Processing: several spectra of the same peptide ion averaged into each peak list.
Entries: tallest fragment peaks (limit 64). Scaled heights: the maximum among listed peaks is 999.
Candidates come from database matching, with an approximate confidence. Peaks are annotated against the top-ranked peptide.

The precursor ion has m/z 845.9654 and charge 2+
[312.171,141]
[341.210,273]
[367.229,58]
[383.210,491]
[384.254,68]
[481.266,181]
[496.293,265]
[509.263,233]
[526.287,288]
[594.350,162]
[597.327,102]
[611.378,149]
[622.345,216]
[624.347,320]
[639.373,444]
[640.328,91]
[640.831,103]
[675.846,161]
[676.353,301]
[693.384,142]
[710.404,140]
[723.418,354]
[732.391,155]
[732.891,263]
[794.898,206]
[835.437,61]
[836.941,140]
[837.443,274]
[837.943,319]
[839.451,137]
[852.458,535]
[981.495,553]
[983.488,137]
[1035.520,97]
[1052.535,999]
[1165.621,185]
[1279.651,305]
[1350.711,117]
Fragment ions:
312.171  y2
383.210  y3
496.293  y4
624.347  y5
723.418  y6
852.458  y7
981.495  y8
1052.535  y9
1165.621  y10
1279.651  y11
640.328  y11 2+
1350.711  y12
675.846  y12 2+
732.391  y13 2+
341.210  b3
526.287  b5
639.373  b6
710.404  b7
839.451  b8
835.437  y7-NH3
1035.520  y9-NH3
509.263  b5-NH3
622.345  b6-NH3
693.384  b7-NH3
611.378  a6
836.941  precursor-H2O 2+
837.443  precursor-NH3 2+
640.831  y11 2+ isotope
732.891  y13 2+ isotope
837.943  precursor-NH3 2+ isotope
Call: LNLANLAEEVQIAHR
Probability: 99%
Alternatives: nothing close
Chemical formula: C73H123N23O23; Monoisotopic mass: 1689.9162 Da; Share of listed intensity explained: 87%; Cleavages seen: 12 of 14; Species: Zea mays; Residues the ladder does not order: L1-N2, H14-R15

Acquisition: Source organism: Zea mays. For these spectra the fragmentation method was CID.